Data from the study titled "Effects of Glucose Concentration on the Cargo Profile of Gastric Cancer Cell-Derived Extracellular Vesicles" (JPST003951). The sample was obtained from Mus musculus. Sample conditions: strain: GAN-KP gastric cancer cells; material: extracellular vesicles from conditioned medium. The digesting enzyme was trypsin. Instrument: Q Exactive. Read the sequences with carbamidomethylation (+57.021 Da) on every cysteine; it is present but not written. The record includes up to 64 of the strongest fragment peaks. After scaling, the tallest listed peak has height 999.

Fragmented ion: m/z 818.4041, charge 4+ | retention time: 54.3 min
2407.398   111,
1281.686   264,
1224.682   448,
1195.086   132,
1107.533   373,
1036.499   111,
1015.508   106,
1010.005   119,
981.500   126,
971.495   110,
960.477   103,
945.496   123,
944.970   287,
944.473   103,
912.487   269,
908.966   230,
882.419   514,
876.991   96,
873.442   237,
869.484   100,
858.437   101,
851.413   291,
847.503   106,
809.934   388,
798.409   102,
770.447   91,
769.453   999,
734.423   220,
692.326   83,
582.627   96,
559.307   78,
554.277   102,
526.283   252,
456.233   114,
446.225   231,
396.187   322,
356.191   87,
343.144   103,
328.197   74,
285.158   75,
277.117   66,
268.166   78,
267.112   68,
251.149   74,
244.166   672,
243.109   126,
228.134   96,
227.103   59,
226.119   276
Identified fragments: 226.119 int(PGA), 268.166 int(LPG), 554.277 b12++, 582.627 y14+++, 692.326 b14++, 798.409 y6, 847.503 y7-CH4SO, 873.442 y14++, 882.419 b9, 908.966 y15++, 944.473 y16++, 1036.499 b11, 1107.533 b12, 1195.086 y21++
Top candidate: SGTIGSHELPGAFEAAGFHLNEHLYSM[Oxidation]IIR, probable, 90%
PTMs: oxidation on M27
Chemical formula: C146H220N40O44S
Error: -1.7 ppm
Share of listed intensity explained: 27%
Bond coverage: 7 of 29
Protein match: Calpain small subunit 1 (Capns1, O88456)
Taxon: Mus musculus
Precursor neutral mass: 3269.587 Da
Residues the ladder does not order: S1-L9, P10-G11, F13-E14, G17-L24, Y25-R30